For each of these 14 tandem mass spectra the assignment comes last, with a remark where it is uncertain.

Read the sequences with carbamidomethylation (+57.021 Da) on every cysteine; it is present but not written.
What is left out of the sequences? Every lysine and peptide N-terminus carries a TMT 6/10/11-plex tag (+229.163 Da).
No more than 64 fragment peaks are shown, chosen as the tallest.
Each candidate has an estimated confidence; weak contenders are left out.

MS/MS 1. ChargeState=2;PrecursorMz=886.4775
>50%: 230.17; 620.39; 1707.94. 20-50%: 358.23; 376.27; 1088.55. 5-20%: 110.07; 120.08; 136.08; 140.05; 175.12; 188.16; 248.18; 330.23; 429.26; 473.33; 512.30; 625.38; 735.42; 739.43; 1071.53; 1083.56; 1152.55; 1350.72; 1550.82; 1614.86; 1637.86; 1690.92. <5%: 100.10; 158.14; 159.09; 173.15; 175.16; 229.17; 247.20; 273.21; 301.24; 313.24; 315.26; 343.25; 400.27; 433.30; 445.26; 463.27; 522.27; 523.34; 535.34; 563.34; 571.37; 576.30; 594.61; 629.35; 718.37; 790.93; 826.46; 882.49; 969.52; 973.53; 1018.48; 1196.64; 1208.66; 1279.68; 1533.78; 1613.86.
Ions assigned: y1 +K (376.27); y2 +F (523.34); y3 +P (620.39); y4 +D (735.42); y5 +F (882.49); y6 +S (969.52); y7 +N (1083.56); y8 +L (1196.64); b1 +Q (358.23); b2 +A (429.26); b3 +M(ox) (576.30); b8 (1152.55); y9-CH4SO (1279.68); y10-CH4SO (1350.72); b3-CH4SO (512.30); b4-CH4SO (625.38); b5-CH4SO (739.43); b6-CH4SO (826.46); b7-CH4SO (973.53); b8-CH4SO (1088.55); a1 (330.23); imm F (120.08); intact tag (230.17)
Matches:
#1 QAM(ox)LNSFDPFK - high
Intensity explained: 63% | Organism: Nematostella vectensis

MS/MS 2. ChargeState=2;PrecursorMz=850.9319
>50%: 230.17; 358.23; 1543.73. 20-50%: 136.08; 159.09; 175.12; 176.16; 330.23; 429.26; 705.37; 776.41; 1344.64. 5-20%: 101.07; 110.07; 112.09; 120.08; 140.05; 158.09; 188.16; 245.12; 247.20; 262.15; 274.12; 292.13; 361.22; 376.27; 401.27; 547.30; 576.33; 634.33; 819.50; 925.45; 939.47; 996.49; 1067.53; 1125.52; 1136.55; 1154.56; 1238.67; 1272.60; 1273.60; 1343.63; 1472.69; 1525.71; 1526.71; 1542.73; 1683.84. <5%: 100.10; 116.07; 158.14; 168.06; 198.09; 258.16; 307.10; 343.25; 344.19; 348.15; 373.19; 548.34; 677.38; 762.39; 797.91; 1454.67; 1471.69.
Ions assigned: y1 +R (175.12); y2 +S (262.15); y3 +V (361.22); y4 +W (547.30); y5 +S (634.33); y6 +Q (762.39); y7 +Y (925.45); y8 +A (996.49); y9 +E (1125.52); y10 +F (1272.60); y11 +A (1343.63); b1 +Q (358.23); b2 +A (429.26); b3 +F (576.33); b4 +E (705.37); b5 +A (776.41); b6 +Y (939.47); b7 +Q (1067.53); b8 +S (1154.56); y1-NH3 (158.09); y2-NH3 (245.12); y3-NH3 (344.19); y6-NH3++ (373.19); b8-H2O (1136.55); a1 (330.23); a2 (401.27); a3 (548.34); a4 (677.38); SW internal (274.12); YQ internal (292.13); AFE internal (348.15); imm Q (101.07); imm R-NH3 (112.09); imm F (120.08); imm Y (136.08); imm W (159.09); intact tag (230.17)
Matches:
#1 QAFEAYQSWVSR - high
Intensity explained: 66% | Organism: Nematostella vectensis

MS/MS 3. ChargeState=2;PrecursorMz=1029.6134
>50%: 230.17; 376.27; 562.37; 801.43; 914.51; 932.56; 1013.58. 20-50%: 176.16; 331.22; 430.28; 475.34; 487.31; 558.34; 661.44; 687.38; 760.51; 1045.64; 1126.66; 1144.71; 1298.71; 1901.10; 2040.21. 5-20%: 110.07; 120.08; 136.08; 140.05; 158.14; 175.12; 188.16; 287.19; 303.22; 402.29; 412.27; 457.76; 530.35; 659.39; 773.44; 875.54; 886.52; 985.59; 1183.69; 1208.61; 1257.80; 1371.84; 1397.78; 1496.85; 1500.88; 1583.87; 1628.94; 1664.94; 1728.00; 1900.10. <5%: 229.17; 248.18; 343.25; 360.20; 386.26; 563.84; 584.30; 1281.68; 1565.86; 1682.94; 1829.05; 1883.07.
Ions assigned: y1 +K (376.27); y2 +V (475.34); y3 +S (562.37); y4 +V (661.44); y5 +V (760.51); y6 +D (875.54); y7 +G (932.56); y8 +I (1045.64); y9 +V (1144.71); y10 +L (1257.80); y11 +N (1371.84); y12 +E (1500.88); y14 +GA (1628.94); y15 +V (1728.00); b1 +T (331.22); b2 +V (430.28); b3 +G (487.31); b4 +A (558.34); b5 +E (687.38); b6 +N (801.43); b7 +L (914.51); b8 +V (1013.58); b9 +I (1126.66); b10 +G (1183.69); b11 +D (1298.71); b12 +V (1397.78); b13 +V (1496.85); b14 +S (1583.87); b15 +V (1682.94); b2-H2O (412.27); b11-NH3 (1281.68); b14-H2O (1565.86); b15-H2O (1664.94); a1 (303.22); a2 (402.29); a4 (530.35); a5 (659.39); a6 (773.44); a7 (886.52); a8 (985.59); intact tag (230.17)
Matches:
#1 TVGAENLVIGDVVSVK - high
Intensity explained: 85% | Organism: Nematostella vectensis

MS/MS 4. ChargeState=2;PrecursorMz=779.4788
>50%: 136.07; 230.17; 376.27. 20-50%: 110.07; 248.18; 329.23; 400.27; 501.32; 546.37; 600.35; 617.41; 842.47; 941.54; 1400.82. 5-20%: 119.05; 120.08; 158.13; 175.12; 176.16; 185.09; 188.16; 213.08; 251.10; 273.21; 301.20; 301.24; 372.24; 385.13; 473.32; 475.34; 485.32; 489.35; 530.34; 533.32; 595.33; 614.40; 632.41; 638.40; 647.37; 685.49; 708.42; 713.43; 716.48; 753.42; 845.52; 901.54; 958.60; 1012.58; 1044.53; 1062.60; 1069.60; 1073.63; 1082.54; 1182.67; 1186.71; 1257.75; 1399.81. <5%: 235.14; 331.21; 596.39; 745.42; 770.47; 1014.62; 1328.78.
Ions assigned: y1 +K (376.27); y2 +I (489.35); y3 +G (546.37); y4 +A (617.41); y5 +V (716.48); y6 +E (845.52); y7 +L (958.60); y8 +D (1073.63); y9 +L (1186.71); y10 +A (1257.75); b1 +A (301.20); b2 +A (372.24); b3 +L (485.32); b4 +D (600.35); b5 +L (713.43); b6 +E (842.47); b7 +V (941.54); b8 +A (1012.58); b9 +G (1069.60); b10 +I (1182.67); a1 (273.21); precursor-H2O++ (770.47); intact tag (230.17)
Matches:
#1 AALDLEVAGIK - high
Intensity explained: 48% | Organism: Nematostella vectensis

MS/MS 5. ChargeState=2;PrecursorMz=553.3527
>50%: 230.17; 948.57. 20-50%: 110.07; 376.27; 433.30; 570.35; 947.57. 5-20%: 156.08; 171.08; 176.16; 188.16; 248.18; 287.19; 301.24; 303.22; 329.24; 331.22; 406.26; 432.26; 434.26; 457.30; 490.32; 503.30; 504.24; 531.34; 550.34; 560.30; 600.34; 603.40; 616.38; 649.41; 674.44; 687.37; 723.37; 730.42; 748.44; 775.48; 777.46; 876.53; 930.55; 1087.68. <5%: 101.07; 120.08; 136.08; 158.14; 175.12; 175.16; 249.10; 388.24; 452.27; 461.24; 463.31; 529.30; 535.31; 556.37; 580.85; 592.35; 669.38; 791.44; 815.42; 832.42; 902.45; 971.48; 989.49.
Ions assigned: y1 +K (376.27); y2 +S (463.31); y3 +S (550.34); y4 +V (649.41); b1 +G (287.19); b3 +GI (457.30); b4 +V (556.37); b6 +SS (730.42); intact tag (230.17)
Matches:
#1 GGIVSSK - fairly high
Intensity explained: 23% | Organism: Nematostella vectensis

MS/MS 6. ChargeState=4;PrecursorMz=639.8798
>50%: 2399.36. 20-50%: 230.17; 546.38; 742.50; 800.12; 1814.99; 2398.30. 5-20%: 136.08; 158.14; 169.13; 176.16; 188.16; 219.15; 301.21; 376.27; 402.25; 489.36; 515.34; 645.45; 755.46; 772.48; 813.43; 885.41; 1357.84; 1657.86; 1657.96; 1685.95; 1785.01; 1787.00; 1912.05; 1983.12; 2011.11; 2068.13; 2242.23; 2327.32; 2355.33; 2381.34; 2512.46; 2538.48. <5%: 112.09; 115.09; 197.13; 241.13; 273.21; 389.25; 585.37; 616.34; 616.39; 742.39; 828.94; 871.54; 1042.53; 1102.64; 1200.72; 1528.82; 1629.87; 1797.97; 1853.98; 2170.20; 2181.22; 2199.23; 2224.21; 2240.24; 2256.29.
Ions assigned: y1 +K (376.27); y2 +L (489.36); y3 +G (546.38); y4 +V (645.45); y5 +P (742.50); y6 +E (871.54); y8 +KE (1357.84); y12 (1785.01); y16 (2256.29); b1 +A (301.21); b2 +T (402.25); b3 +I (515.34); b4 +T (616.39); b5 +R (772.48); b11 (1685.95); b12 +E (1814.99); b13 +P (1912.05); b14 +V (2011.11); b15 +G (2068.13); b16 +L (2181.22); b5-NH3 (755.46); b12-NH3 (1797.97); a1 (273.21); a11 (1657.96); a12 (1787.00); a14 (1983.12); KEE internal (616.34); imm R-NH3 (112.09); intact tag (230.17)
Matches:
#1 ATITRPNTDKEEPVGLK - high
Intensity explained: 51% | Organism: Nematostella vectensis

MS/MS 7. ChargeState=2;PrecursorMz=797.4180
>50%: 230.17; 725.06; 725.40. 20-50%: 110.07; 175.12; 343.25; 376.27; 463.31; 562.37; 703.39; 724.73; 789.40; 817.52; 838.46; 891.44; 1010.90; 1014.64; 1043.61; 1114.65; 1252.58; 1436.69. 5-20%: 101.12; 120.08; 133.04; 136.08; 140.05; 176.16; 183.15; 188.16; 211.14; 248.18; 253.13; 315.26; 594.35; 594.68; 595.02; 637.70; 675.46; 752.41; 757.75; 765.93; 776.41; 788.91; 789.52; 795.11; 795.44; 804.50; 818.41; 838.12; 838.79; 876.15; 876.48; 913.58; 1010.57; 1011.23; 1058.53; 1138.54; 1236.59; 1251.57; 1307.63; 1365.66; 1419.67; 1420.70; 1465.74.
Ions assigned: y1 +R (175.12); y6 (703.39); y7 +D (818.41); y11 (1251.57); b1 +L (343.25); b5 (776.41); b6 +D (891.44); b8-NH3 (1058.53); a1 (315.26); precursor-NH3++ (788.91); imm F (120.08); imm C(cam) (133.04); intact tag (230.17)
Matches:
#1 LNFGDDIACALR - fairly high
Intensity explained: 24% | Organism: Nematostella vectensis

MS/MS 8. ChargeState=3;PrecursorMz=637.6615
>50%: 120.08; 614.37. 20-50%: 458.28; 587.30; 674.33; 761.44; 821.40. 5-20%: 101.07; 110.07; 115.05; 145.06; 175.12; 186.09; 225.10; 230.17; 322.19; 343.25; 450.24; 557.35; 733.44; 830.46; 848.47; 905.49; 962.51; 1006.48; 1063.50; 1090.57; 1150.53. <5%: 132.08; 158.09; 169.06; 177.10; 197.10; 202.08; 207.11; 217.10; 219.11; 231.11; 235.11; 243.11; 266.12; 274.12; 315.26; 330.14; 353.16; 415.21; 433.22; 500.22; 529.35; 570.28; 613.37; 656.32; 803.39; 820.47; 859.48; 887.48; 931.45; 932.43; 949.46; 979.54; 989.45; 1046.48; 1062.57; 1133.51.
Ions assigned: y1 +R (175.12); y2 +F (322.19); y3 +Q (450.24); y4 +H (587.30); y5 +S (674.33); y6 +F (821.40); y7 +Q (949.46); y8 +G (1006.48); y9 +G (1063.50); y10 +S (1150.53); b1 +I (343.25); b2 +D (458.28); b3 +V (557.35); b4 +G (614.37); b5 +F (761.44); b6 +S (848.47); b7 +G (905.49); b8 +G (962.51); b9 +Q (1090.57); y1-NH3 (158.09); y3-NH3 (433.22); y4-NH3 (570.28); y5-H2O (656.32); y6-H2O (803.39); y7-H2O (931.45); y7-NH3 (932.43); y8-NH3 (989.45); y9-NH3 (1046.48); y10-NH3 (1133.51); b6-H2O (830.46); b7-H2O (887.48); a1 (315.26); a3 (529.35); a5 (733.44); a6 (820.47); a9 (1062.57); GG internal (115.05); SG internal (145.06); GQ internal (186.09); SH-CO internal (197.10); SGG internal (202.08); FS-CO internal (207.11); FS-H2O internal (217.10); SH internal (225.10); FS internal (235.11); GGQ internal (243.11); HQ internal (266.12); SGGQ internal (330.14); SHQ internal (353.16); QFSH internal (500.22); imm Q (101.07); imm H (110.07); imm F (120.08); intact tag (230.17)
Matches:
#1 IDVGFSGGQFSHQFR - high
Intensity explained: 95% | Organism: Nematostella vectensis

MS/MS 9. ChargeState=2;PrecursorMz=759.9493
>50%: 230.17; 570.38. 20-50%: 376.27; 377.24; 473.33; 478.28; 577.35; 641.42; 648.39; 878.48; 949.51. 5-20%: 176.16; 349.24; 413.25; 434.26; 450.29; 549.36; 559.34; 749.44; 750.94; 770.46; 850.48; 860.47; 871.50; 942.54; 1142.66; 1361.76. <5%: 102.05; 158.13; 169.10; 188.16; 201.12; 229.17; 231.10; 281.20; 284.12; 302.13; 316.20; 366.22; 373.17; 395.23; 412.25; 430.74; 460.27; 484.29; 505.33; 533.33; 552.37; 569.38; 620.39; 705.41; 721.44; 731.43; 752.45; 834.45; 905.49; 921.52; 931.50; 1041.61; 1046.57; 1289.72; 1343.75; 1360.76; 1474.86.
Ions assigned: y1 +K (376.27); y2 +P (473.33); y3 +P (570.38); y4 +A (641.42); y5 +E (770.46); y6 +T (871.50); y7 +A (942.54); y8 +V (1041.61); y9 +T (1142.66); b1 +F (377.24); b2 +T (478.28); b3 +V (577.35); b4 +A (648.39); b5 +T (749.44); b6 +E (878.48); b7 +A (949.51); b8 +P (1046.57); y3-H2O (552.37); y5-H2O (752.45); b2-H2O (460.27); b3-H2O (559.34); b5-H2O (731.43); b6-H2O (860.47); b7-H2O (931.50); a1 (349.24); a2 (450.29); a3 (549.36); a4 (620.39); a5 (721.44); a6 (850.48); a7 (921.52); precursor-H2O++ (750.94); AP internal (169.10); TV internal (201.12); TE internal (231.10); ATE-H2O internal (284.12); ATE internal (302.13); ATEA internal (373.17); imm E (102.05); intact tag (230.17)
Matches:
#1 FTVATEAPPK - high
Intensity explained: 86% | Organism: Nematostella vectensis

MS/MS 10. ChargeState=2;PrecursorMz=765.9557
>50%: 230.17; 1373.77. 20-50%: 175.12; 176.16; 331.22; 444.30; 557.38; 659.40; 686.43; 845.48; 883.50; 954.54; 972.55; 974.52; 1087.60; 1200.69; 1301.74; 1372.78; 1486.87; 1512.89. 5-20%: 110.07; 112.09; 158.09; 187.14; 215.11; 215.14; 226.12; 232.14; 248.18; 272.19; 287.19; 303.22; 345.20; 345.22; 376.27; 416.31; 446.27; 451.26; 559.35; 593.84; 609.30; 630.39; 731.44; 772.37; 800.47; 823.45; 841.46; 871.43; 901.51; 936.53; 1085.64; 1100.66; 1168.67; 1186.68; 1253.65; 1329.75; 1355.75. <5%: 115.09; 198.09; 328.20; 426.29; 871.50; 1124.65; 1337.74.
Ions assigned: y1 +R (175.12); y2 +G (232.14); y3 +I (345.22); y4 +T (446.27); y5 +I (559.35); y6 +A (630.39); y7 +T (731.44); y8 +N (845.48); y9 +E (974.52); y10 +L (1087.60); y11 +L (1200.69); b1 +T (331.22); b2 +L (444.30); b3 +L (557.38); b4 +E (686.43); b5 +N (800.47); b6 +T (901.51); b7 +A (972.55); b8 +I (1085.64); b9 +T (1186.68); y1-NH3 (158.09); y2-NH3 (215.11); y3-NH3 (328.20); b2-H2O (426.29); b6-H2O (883.50); b7-H2O (954.54); b9-H2O (1168.67); a1 (303.22); a2 (416.31); IT-CO internal (187.14); IT internal (215.14); imm R-NH3 (112.09); intact tag (230.17)
Matches:
#1 TLLENTAITIGR - high
Intensity explained: 58% | Organism: Nematostella vectensis

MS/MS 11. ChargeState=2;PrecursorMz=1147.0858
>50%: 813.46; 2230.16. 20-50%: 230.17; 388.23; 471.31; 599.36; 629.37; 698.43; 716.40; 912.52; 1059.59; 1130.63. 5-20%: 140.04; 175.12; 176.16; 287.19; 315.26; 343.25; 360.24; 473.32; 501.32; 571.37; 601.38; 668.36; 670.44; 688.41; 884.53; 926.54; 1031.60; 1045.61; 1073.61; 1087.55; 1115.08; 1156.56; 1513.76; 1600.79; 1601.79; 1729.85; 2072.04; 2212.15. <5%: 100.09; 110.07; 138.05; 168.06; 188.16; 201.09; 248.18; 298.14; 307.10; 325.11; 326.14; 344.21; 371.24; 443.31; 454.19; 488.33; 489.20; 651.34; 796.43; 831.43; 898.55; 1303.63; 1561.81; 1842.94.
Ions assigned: y1 +R (175.12); b1 +G (287.19); b2 +T (388.23); b3 +I (501.32); b4 +Q (629.37); b5 +S (716.40); b6 +P (813.46); b7 +L (926.54); b8 +F (1073.61); b12 (1561.81); y3-CH4SO (371.24); y6-CH4SO (668.36); y7-CH4SO (831.43); y10-CH4SO (1156.56); y11-CH4SO (1303.63); y13-CH4SO (1513.76); y14-CH4SO (1600.79); b6-NH3 (796.43); a2 (360.24); a3 (473.32); a4 (601.38); a5 (688.41); a7 (898.55); a8 (1045.61); precursor-CH4SO++ (1115.08); PAE internal (298.14); PNN internal (326.14); PNNY internal (489.20); intact tag (230.17)
Matches:
#1 GTIQSPLFPNNYPAEIM(ox)R - high
Intensity explained: 46% | Organism: Nematostella vectensis

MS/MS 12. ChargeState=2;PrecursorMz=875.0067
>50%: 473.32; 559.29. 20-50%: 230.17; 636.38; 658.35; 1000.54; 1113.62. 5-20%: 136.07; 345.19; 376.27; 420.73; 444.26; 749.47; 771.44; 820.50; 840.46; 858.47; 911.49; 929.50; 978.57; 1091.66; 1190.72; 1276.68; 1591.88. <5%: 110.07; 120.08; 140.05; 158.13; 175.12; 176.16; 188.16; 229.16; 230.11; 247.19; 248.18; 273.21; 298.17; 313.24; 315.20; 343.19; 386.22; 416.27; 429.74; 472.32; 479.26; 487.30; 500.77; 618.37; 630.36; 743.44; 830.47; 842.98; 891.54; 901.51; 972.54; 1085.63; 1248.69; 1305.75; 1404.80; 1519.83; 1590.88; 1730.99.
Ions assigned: y1 +K (376.27); y2 +P (473.32); y3 +Y (636.38); y4 +L (749.47); y5 +A (820.50); y6 +A (891.54); y7 +S (978.57); y8 +L (1091.66); y9 +V (1190.72); y10 +D (1305.75); y11 +V (1404.80); b1 +D (345.19); b2 +V (444.26); b3 +D (559.29); b4 +V (658.35); b5 +L (771.44); b6 +S (858.47); b7 +A (929.50); b8 +A (1000.54); b9 +L (1113.62); b10 +Y (1276.68); y3-H2O (618.37); b6-H2O (840.46); b7-H2O (911.49); a2 (416.27); a4 (630.36); a5 (743.44); a6 (830.47); a7 (901.51); a8 (972.54); a9 (1085.63); a10 (1248.69); SAA internal (230.11); LSAA internal (343.19); imm Y (136.07); intact tag (230.17)
Matches:
#1 DVDVLSAALYPK - high
Intensity explained: 89%

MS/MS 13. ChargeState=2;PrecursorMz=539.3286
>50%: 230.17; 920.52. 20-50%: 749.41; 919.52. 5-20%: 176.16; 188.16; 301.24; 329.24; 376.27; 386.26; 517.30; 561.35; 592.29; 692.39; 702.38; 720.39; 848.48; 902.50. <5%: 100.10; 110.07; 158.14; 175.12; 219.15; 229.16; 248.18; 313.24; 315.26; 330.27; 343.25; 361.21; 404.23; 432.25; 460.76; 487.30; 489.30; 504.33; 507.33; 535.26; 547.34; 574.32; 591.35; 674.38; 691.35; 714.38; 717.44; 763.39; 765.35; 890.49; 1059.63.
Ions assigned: no ion series assigned
Matches: no reliable match

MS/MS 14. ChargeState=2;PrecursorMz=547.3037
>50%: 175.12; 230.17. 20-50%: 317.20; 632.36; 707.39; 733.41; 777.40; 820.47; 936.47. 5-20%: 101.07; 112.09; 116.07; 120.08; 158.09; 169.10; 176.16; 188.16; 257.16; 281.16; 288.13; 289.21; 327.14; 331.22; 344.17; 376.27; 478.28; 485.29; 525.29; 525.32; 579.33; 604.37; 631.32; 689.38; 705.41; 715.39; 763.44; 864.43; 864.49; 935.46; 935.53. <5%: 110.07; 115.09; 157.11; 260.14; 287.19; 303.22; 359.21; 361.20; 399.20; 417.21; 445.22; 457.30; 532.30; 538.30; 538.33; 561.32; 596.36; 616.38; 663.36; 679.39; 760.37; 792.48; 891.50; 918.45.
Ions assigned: y1 +R (175.12); y2 +W (361.20); y6 (777.40); b1 +S (317.20); b3 +PA (485.29); b4 +F (632.36); b5 +T (733.41); y1-H2O (157.11); y1-NH3 (158.09); y2-NH3 (344.17); y3-NH3 (445.22); y6-NH3 (760.37); b5-H2O (715.39); a1 (289.21); a3 (457.30); a4 (604.37); a5 (705.41); precursor-H2O++ (538.30); PA internal (169.10); TW-CO internal (260.14); TW internal (288.13); PAFT internal (417.21); imm R-NH3 (112.09); imm F (120.08); intact tag (230.17)
Matches:
#1 SPAFTWR - medium

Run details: Sample from Nematostella vectensis. The enzyme used for digestion was trypsin. Analysis was carried out on Q Exactive.